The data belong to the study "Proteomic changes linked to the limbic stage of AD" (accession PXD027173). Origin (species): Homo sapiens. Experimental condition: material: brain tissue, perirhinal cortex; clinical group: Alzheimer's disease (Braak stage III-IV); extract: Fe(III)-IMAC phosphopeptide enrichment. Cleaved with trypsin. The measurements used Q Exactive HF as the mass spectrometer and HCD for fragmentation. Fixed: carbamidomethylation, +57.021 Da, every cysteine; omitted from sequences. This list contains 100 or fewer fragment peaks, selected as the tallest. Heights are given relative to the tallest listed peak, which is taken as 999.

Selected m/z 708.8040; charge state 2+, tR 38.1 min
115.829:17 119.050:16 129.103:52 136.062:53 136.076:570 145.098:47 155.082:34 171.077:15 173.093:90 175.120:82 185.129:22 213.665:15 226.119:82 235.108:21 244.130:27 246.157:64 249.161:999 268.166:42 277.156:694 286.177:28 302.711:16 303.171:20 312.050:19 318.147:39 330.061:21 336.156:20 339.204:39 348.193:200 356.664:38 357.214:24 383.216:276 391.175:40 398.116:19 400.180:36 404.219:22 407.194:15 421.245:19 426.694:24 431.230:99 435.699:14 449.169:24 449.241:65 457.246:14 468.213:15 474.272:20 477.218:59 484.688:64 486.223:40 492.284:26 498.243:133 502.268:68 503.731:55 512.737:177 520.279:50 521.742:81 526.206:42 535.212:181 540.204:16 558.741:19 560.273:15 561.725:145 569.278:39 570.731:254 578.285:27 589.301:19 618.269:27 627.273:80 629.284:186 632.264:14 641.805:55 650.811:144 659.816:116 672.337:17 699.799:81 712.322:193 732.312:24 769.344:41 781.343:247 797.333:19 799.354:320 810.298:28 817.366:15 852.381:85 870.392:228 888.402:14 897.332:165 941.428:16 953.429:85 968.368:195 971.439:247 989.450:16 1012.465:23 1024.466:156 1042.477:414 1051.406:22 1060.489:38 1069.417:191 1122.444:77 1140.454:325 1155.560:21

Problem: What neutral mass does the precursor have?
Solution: Result 1415.593 Da; calc: (m/z − 1.00728) × 2.

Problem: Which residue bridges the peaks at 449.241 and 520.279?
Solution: For a gap of 71.038, the match is alanine (A), with residue mass 71.037.

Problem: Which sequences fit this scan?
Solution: YLATAST(ph)MDHAR, probability 0.99

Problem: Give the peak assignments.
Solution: Y immonium (136.076), int AT-CO (145.098), int AT-H2O (155.082), int AT (173.093), y_1 (175.120), int LA (185.129), int ATA-H2O (226.119), int ATA (244.130), y_2 (246.157), a_2 (249.161), int LAT-H2O (268.166), b_2 (277.156), int LAT (286.177), b_3 (348.193), y_6-H3PO4 2+ (356.664), int LATA (357.214), y_3 (383.216), y_7-H3PO4 2+ (400.180), a_4 (421.245), b_4-H2O (431.230), y_8-H3PO4 2+ (435.699), y_7 2+ (449.169), b_4 (449.241), y_8 2+ (484.688), y_9-H3PO4 2+ (486.223), a_5 (492.284), y_4 (498.243), b_5-H2O (502.268), b_5 (520.279), y_10-H3PO4 2+ (521.742), y_9-H2O 2+ (526.206), y_9 2+ (535.212), y_10-H2O 2+ (561.725), y_10 2+ (570.731), y_11-H3PO4 2+ (578.285), b_6-H2O (589.301), y_11-H2O 2+ (618.269), y_11 2+ (627.273), y_5 (629.284), prec-H3PO4 2+ (659.816), prec-H2O 2+ (699.799), y_6-H3PO4 (712.322), y_7-H3PO4 (799.354), y_6 (810.298), y_8-H3PO4 (870.392), y_7 (897.332), y_8 (968.368), y_9-H3PO4 (971.439), y_10-H3PO4 (1042.477), y_9-H2O (1051.406), y_9 (1069.417), y_10-H2O (1122.444), y_10 (1140.454), y_11-H3PO4 (1155.560)

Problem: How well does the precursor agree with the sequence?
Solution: The calculated value is m/z 708.8025, and the resulting error is +2.1 ppm.